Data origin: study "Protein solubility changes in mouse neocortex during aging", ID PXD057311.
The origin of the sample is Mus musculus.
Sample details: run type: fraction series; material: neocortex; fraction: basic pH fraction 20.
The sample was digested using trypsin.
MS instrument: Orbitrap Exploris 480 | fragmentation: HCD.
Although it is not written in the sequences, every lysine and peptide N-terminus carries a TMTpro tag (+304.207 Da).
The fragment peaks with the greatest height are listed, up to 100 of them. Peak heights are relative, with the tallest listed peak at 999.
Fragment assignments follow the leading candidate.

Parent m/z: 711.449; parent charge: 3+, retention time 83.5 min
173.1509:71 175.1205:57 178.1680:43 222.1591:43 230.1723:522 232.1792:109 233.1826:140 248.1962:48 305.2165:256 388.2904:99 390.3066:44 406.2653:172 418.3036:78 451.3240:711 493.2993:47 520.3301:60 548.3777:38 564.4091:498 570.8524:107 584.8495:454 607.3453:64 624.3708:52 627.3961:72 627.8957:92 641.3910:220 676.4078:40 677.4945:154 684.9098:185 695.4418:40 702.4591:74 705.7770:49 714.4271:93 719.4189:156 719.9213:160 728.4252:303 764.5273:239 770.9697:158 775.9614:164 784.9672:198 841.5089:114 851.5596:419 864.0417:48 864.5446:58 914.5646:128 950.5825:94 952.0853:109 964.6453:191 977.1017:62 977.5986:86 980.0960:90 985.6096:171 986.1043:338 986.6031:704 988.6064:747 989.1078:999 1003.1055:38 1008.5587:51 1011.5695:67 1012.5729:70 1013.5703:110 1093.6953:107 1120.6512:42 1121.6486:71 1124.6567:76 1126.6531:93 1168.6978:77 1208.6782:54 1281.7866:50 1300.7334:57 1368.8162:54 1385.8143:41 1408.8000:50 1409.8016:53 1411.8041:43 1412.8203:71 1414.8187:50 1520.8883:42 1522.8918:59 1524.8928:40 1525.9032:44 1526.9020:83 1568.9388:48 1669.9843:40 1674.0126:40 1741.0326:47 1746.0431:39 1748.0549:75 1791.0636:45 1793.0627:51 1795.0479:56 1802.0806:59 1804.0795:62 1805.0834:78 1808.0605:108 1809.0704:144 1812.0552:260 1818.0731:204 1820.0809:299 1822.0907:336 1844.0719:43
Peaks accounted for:
305.2165  whole tag
406.2653  b1
451.3240  y1
493.2993  b2
520.3301  b4²⁺
564.4091  y2
584.8495  b5²⁺
607.3453  b3
641.3910  b6²⁺
677.4945  y3
684.9098  b7²⁺
705.7770  parent-NH3³⁺
719.4189  b8-H2O²⁺
719.9213  b8-H2O²⁺ 13C
728.4252  b8²⁺
764.5273  y4
775.9614  b9-H2O²⁺
784.9672  b9²⁺
841.5089  b10²⁺
851.5596  y5
864.0417  y10²⁺
864.5446  y10²⁺ 13C
964.6453  y6
1093.6953  y7
1168.6978  b5
1281.7866  b6
1368.8162  b7
1568.9388  b9
Interpretation: TSNKEISSILK (prob. 99%)
PTMs: only the fixed ones; Elemental formula: C76[13C]21H169N17[15N]6O28; Monoisotopic mass: 2131.3034 Da; Matched intensity: 37%; Cleavages seen: 10 of 10; Protein: Centrosomal protein of 170 kDa protein B (Cep170b, Q80U49); Protein positions: 1472-1482; Order not shown by the fragments: none